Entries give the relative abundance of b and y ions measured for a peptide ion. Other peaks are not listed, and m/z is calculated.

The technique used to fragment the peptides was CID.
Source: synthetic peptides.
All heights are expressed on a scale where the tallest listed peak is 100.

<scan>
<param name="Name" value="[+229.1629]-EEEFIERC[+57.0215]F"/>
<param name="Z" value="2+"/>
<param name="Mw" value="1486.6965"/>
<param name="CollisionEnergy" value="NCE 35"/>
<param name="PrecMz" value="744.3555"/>
<mass>661.816 581.801 1006.493 877.450 617.298 871.413 764.366 482.218 1000.456 488.255 1129.498 359.213 611.261 724.345 326.117 1162.594 565.253</mass>
<rel_int>100 95 87 69 66 66 62 52 42 38 35 27 17 15 13 3 1</rel_int>
<assignment>"b8++" "b7++" "b6" "b5" "b3" "y6" "b4" "y3" "y7" "b2" "y8" "b1" "y4" "y5" "y2" "b7" "y8++"</assignment>
</scan>

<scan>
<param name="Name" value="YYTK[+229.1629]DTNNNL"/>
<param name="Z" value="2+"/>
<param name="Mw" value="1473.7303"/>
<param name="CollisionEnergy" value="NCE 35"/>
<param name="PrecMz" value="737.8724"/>
<mass>575.278 690.305 656.341 615.304 574.809 785.440 1001.514 900.466 558.282 360.188 1115.557 327.134 474.231 1148.611 428.182 501.261 524.285 1047.563 1229.600 246.145 450.737</mass>
<rel_int>100 97 69 56 44 41 41 31 25 19 19 16 16 16 12 12 12 12 12 9 9</rel_int>
<assignment>"y5" "y6" "y9++" "b8++" "y8++" "b4" "b6" "b5" "b7++" "y3" "b7" "b2" "y4" "y8" "b3" "b6++" "y7++" "y7" "b8" "y2" "b5++"</assignment>
</scan>

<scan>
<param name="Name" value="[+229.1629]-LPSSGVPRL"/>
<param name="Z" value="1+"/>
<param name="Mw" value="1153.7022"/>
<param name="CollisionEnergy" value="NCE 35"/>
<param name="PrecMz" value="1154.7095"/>
<mass>770.461 1023.615 671.393 812.462 343.254 614.371 541.346 628.378 385.256 527.339 867.514 484.324 715.410</mass>
<rel_int>100 51 42 24 10 8 6 6 4 4 3 1 1</rel_int>
<assignment>"b6" "b8" "b5" "y8" "b1" "b4" "y5" "y6" "y3" "b3" "b7" "y4" "y7"</assignment>
</scan>

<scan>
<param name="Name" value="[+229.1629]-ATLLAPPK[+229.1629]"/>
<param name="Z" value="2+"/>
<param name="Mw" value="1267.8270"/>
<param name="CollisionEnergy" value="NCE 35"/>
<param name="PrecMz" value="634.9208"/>
<mass>570.381 699.460 515.339 376.276 641.418 402.255 473.328 754.502 301.207 968.634 377.755 867.586 628.423 796.513</mass>
<rel_int>100 93 59 44 29 15 15 14 8 7 6 6 5 2</rel_int>
<assignment>"y3" "b5" "b3" "y1" "y4" "b2" "y2" "y5" "b1" "y7" "y5++" "y6" "b4" "b6"</assignment>
</scan>

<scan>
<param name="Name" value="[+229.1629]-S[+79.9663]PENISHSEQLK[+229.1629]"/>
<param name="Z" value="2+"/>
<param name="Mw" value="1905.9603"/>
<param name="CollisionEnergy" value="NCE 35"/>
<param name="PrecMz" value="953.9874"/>
<mass>1510.806 1057.584 397.169 850.391 376.276 766.353 833.493 746.461 1284.711 623.264 970.552 737.307 617.418 937.423 1170.668 1531.699 489.360 1290.557 1418.615 1074.482 709.811 707.380 755.907 585.838 642.859 485.780 537.745 1161.514 529.296 645.782</mass>
<rel_int>100 57 48 42 38 36 34 33 31 28 27 26 24 24 22 18 14 12 8 7 6 5 5 4 4 3 3 3 2 2</rel_int>
<assignment>"y11" "y7" "b1" "b5" "y1" "b11++" "y5" "y4" "y9" "b3" "y6" "b4" "y3" "b6" "y8" "b11" "y2" "b9" "b10" "b7" "b10++" "y10++" "y11++" "y8++" "y9++" "y6++" "b7++" "b8" "y7++" "b9++"</assignment>
</scan>

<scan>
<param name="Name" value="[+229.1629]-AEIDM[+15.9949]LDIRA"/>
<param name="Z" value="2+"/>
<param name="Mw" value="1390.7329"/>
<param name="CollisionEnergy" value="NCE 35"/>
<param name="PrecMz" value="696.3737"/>
<mass>359.240 1033.507 658.361 734.387 430.250 651.850 543.334</mass>
<rel_int>100 76 38 17 7 7 3</rel_int>
<assignment>"y3" "b7" "b4" "y6" "b2" "b9++" "b3"</assignment>
</scan>

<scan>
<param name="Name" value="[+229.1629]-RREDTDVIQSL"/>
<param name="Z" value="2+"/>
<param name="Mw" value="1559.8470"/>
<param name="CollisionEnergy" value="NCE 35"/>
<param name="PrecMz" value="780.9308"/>
<mass>501.762 715.383 542.372 671.415 1002.517 607.838 551.296 786.442 386.271 444.248 347.193 559.345 1175.590 460.277 1101.585 1214.669 674.372 887.490 890.447</mass>
<rel_int>100 86 38 35 30 25 16 16 8 8 6 6 5 3 3 3 2 2 2</rel_int>
<assignment>"b6++" "b10++" "b2" "b3" "b6" "b8++" "b7++" "b4" "b1" "b5++" "y3" "y5" "y10" "y4" "b7" "b8" "y6" "b5" "y8"</assignment>
</scan>

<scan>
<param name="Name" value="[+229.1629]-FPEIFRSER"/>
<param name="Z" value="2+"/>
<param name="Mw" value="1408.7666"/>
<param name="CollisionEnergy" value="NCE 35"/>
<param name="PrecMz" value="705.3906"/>
<mass>1235.662 618.335 1033.542 377.239 603.334 517.275 807.447 391.194 510.297 553.813 716.418 863.486 1019.588 1106.620 404.227 547.295 304.162 694.363 474.291 936.490</mass>
<rel_int>100 77 74 73 48 29 29 12 12 11 11 11 11 5 4 4 3 3 1 1</rel_int>
<assignment>"b8" "b8++" "y8" "b1" "b3" "y8++" "y6" "y3" "b6++" "b7++" "b4" "b5" "b6" "b7" "y6++" "y4" "y2" "y5" "b2" "y7"</assignment>
</scan>

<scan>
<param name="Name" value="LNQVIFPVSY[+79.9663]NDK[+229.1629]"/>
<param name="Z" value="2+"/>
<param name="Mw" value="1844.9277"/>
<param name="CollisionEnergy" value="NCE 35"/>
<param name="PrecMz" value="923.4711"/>
<mass>1131.528 1278.597 568.345 715.414 376.276 1391.681 935.407 455.261 639.802 848.375 911.535 1470.667 866.929 809.908 1034.476 998.567 1355.640 356.193 491.303 566.268 605.346 696.344 745.878 812.466 1241.597 1490.749</mass>
<rel_int>100 86 21 21 20 20 18 11 9 9 9 9 8 7 7 5 4 3 3 3 3 3 3 3 2 2</rel_int>
<assignment>"y7" "y8" "b5" "b6" "y1" "y9" "y5" "b4" "y8++" "y4" "b8" "b12" "y12++" "y11++" "y6" "b9" "b11" "b3" "y2" "y7++" "y3" "y9++" "y10++" "b7" "b10" "y10"</assignment>
</scan>

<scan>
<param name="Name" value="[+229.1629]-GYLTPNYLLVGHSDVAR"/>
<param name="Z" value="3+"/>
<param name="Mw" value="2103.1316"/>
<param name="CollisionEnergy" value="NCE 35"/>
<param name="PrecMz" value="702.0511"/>
<mass>741.364 840.432 664.387 875.482 953.516 880.464 684.342 1038.546 547.283 1151.630 345.224 965.517 420.720 563.339 342.675 1066.600 371.186 477.262 779.435 929.999 1264.714 460.251 720.883 822.951 1363.782 1420.804 450.255 615.336 533.804 771.407 246.156 1229.664</mass>
<rel_int>100 64 49 41 38 35 30 30 22 17 16 11 10 10 9 9 8 8 8 8 8 7 7 6 5 5 3 3 2 2 1 1</rel_int>
<assignment>"y7" "y8" "b4" "b6" "y9" "b14++" "y6" "b7" "y5" "b8" "y3" "b16++" "y8++" "b3" "y6++" "y10" "y7++" "y9++" "b12++" "b15++" "b9" "y4" "y13++" "b13++" "b10" "b11" "b2" "y11++" "y10++" "y14++" "y2" "y11"</assignment>
</scan>

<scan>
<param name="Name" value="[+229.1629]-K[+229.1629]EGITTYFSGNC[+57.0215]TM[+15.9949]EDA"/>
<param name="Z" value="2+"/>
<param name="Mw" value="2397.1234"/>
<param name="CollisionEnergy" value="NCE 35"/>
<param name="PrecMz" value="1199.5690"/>
<mass>1155.045 1398.803 1097.532 886.576 1251.735 959.493 1088.672 1147.403 1485.835 828.953 908.969 987.624 1033.010 716.471 587.428 1656.900 773.492 1000.335 743.421 1310.466 1542.857 699.905 856.281 913.303 742.238 771.932 1512.562 582.208 1411.514 1811.710 1816.930 1917.978 481.160 1682.667</mass>
<rel_int>100 60 45 40 38 35 34 25 25 23 23 23 23 22 18 15 12 11 9 9 9 6 6 6 5 5 5 3 3 3 3 3 2 2</rel_int>
<assignment>"b16++" "b8" "b15++" "b4" "b7" "b13++" "b6" "y10" "b9" "b11++" "b12++" "b5" "b14++" "b2" "b1" "b11" "b3" "y9" "b9++" "y11" "b10" "b8++" "y7" "y8" "y6" "b10++" "y13" "y5" "y12" "y16" "b12" "b13" "y4" "y15"</assignment>
</scan>

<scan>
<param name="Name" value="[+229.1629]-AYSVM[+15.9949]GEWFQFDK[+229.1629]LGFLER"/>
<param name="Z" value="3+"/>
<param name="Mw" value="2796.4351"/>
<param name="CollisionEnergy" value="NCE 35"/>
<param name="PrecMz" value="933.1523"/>
<mass>546.342 907.993 1249.125 1706.772</mass>
<rel_int>100 33 17 17</rel_int>
<assignment>"y7++" "y12++" "y18++" "b12"</assignment>
</scan>

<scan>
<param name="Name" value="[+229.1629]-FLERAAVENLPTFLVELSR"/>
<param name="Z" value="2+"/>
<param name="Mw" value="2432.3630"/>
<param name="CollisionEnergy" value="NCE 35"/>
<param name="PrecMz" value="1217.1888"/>
<mass>908.010 1288.726 1145.652 916.019 1061.599 1658.911 1372.779 1030.075 1130.133 965.554 859.477 686.893 1174.683 1417.769 1587.874 785.943 619.365 1259.695 775.466 1516.837 1016.609 829.959 917.541 1086.617 758.922 375.235 377.239 490.323 846.503 863.499 972.531 630.351 1831.031 716.430 1029.073 1570.879 1717.948 1930.100 735.419 504.278 603.346 964.546 1815.012 644.867 794.441 1469.831</mass>
<rel_int>100 80 70 65 60 53 44 40 39 37 33 27 27 26 26 25 24 24 22 21 18 17 17 17 16 13 13 12 12 11 11 10 10 9 9 9 8 7 6 5 5 5 4 2 1 1</rel_int>
<assignment>"y16++" "y11" "b8" "b14++" "y9" "y15" "b10" "b16++" "b18++" "b15++" "b13++" "b10++" "y10" "y12" "y14" "b12++" "b3" "b9" "b4" "y13" "b7" "y15++" "b6" "b17++" "y13++" "y3" "b1" "b2" "b5" "y7" "y17++" "b9++" "b14" "y6" "y18++" "b12" "b13" "b15" "b11++" "y4" "y5" "y8" "y16" "y11++" "y14++" "b11"</assignment>
</scan>